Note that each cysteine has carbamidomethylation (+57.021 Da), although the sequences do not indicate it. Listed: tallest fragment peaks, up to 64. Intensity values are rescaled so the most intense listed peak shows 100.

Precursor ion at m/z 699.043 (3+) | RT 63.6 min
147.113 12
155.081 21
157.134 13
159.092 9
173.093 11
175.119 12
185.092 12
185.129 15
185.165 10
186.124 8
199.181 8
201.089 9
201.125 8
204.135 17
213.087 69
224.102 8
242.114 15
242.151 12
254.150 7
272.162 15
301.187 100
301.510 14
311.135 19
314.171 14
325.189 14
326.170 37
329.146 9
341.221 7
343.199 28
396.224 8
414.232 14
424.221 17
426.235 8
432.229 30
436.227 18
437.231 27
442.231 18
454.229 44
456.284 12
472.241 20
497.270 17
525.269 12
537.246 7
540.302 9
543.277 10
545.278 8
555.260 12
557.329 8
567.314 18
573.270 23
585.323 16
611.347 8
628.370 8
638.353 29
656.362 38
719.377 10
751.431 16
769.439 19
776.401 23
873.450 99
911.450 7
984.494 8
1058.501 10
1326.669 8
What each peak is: 147.113 is y1+ | 155.081 is internal-PG | 157.134 is internal-LA-CO | 173.093 is internal-AE-CO | 185.092 is internal-PD-CO | 185.129 is internal-LA | 186.124 is y2-H2O+ | 201.089 is internal-AE | 201.125 is internal-SI | 204.135 is y2+ | 213.087 is internal-PD | 224.102 is internal-PGS-H2O | 242.114 is internal-PGS | 242.151 is internal-LQ | 254.150 is b3-H2O+ | 272.162 is b3+ | 301.187 is y3+ | 314.171 is internal-LAE | 325.189 is b4-H2O+ | 326.170 is internal-LPD | 329.146 is internal-PGSS | 343.199 is b4+ | 396.224 is internal-LQPG | 432.229 is y4+ | 437.231 is y9++ | 442.231 is internal-PGSSI | 454.229 is b5-H2O+ | 472.241 is b5+ | 557.329 is a6+ | 567.314 is b6-H2O+ | 573.270 is internal-PGSSIM | 585.323 is b6+ | 628.370 is a7+ | 638.353 is b7-H2O+ | 656.362 is b7+ | 719.377 is y7+ | 751.431 is b8-H2O+ | 769.439 is b8+ | 776.401 is y8+ | 873.450 is y9+ | 984.494 is y10-NH3+ | 1326.669 is y13+
Sequences that fit: {"TGLAEIALPDLQPGSSIMPGK": "99%"}
PTMs: none
Formula: C92H155N23O30S
Monoisotopic mass: 2094.1031 Da
Intensity explained: 79%
Bonds covered: 13 of 20
Organism: Streptomyces peucetius
Measured neutral mass: 2094.107 Da
Stretches of unproven order: T1-L3, P9-Q12, S15-I17

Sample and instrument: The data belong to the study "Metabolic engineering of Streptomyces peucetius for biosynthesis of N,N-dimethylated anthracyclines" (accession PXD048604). Taxonomy: Streptomyces peucetius subsp. caesius. Proteolytic enzyme: trypsin. The mass spectrometer used was Q Exactive HF, with HCD as the fragmentation method.